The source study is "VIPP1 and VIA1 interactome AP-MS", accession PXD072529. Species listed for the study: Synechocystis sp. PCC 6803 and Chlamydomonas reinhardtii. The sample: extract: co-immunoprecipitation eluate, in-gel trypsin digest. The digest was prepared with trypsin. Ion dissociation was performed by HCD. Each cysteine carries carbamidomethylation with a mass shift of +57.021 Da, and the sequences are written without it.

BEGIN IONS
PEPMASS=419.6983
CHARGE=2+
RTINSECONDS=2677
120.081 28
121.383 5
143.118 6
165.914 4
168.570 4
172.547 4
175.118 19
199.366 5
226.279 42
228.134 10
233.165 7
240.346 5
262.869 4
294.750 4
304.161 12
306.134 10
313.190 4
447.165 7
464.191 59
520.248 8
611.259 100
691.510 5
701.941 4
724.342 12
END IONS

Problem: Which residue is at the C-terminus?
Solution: R = arginine.

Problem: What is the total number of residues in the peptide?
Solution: Residues: 7.

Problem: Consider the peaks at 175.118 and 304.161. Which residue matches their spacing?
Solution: gap=129.043; residue=glutamate (E); residue mass=129.043

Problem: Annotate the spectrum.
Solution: 175.118: y1 | 304.161: y2 | 464.191: y3 | 611.259: y4 | 306.134: y4 2+ | 724.342: y5 | 228.134: b3 | 447.165: y3-NH3 | 120.081: Imm-F

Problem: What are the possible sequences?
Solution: GGLFCER
Posterior probability: 99%

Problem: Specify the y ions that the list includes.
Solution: y1, y2, y3, y4 and y5.